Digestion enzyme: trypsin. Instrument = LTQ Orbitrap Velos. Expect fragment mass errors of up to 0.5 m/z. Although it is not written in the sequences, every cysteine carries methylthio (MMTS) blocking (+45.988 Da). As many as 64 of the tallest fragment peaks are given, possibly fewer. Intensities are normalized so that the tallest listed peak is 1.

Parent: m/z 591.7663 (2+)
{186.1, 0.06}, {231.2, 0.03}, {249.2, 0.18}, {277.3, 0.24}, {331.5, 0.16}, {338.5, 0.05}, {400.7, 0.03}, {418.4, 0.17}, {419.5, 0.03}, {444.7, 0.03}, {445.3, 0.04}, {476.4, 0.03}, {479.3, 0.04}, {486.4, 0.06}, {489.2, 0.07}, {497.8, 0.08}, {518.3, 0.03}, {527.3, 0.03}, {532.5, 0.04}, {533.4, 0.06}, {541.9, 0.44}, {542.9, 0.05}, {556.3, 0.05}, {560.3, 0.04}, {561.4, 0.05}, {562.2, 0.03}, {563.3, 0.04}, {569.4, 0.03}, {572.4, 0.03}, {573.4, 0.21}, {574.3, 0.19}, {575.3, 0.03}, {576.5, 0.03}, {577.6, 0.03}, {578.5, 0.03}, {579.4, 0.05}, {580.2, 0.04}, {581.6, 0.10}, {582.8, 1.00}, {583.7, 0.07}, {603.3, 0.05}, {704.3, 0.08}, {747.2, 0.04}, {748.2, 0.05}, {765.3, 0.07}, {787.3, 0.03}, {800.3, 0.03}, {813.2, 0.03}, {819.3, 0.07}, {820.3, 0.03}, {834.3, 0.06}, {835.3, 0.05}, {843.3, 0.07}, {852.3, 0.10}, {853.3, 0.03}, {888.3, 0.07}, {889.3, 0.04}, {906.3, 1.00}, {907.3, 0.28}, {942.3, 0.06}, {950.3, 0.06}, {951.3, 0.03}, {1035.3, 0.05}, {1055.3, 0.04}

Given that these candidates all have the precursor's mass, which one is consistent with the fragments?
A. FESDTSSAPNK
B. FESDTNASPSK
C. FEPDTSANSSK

(B)
How many b and y ions does each candidate match? 9 for A, 14 for B and 6 for C.

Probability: 0.99
Ions assigned: 489.2 [y(5)]; 603.3 [y(6)]; 704.3 [y(7)]; 819.3 [y(8)]; 906.3 [y(9)]; 277.3 [b(2)]; 479.3 [b(4)]; 765.3 [b(7)]; 852.3 [b(8)]; 888.3 [y(9)-H2O]; 747.2 [b(7)-H2O]; 748.2 [b(7)-NH3]; 834.3 [b(8)-H2O]; 249.2 [a(2)]; 582.8 [precursor-H2O++]; 820.3 [y(8) isotope]; 853.3 [b(8) isotope]; 907.3 [y(9) isotope]